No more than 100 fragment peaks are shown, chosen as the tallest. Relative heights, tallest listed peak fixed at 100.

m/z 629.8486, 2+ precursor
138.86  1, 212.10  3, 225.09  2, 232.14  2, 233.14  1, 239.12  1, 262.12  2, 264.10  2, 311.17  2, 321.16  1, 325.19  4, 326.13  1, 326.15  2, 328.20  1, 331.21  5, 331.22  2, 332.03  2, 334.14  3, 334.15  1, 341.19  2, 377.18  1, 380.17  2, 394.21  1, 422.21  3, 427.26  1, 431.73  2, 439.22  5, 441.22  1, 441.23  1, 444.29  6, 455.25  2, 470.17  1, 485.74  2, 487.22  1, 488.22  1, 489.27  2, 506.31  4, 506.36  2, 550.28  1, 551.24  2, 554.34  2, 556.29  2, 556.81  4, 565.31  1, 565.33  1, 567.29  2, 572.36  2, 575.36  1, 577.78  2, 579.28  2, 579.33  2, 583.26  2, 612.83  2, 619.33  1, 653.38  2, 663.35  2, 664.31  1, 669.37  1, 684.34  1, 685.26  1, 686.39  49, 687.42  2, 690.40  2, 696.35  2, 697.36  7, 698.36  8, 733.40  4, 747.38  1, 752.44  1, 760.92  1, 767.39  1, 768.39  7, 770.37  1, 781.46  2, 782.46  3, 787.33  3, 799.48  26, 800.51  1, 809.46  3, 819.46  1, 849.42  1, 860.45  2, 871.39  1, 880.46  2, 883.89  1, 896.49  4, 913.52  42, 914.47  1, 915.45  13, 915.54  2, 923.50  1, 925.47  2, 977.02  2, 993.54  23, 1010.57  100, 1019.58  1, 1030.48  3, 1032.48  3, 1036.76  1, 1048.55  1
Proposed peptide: TFPNINQLVGR
Estimated confidence: very strong, 99%
Chemical formula: C56H91N17O16
Matched intensity: 61%
Cleavages seen: 9 of 10
Order taken from the database: G10-R11
Marked peaks: 212.10 = internal-PN | 232.14 = y2 | 325.19 = internal-PNI | 331.21 = y3 | 427.26 = y4-NH3 | 444.29 = y4 | 567.29 = internal-PNINQ | 572.36 = y5 | 579.33 = y10^2 | 669.37 = y6-NH3 | 686.39 = y6 | 782.46 = y7-NH3 | 799.48 = y7 | 896.49 = y8-NH3 | 913.52 = y8 | 993.54 = y9-NH3 | 1010.57 = y9

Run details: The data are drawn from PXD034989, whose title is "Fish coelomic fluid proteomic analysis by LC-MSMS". The proteins underwent trypsin digestion. Data acquired on timsTOF Pro.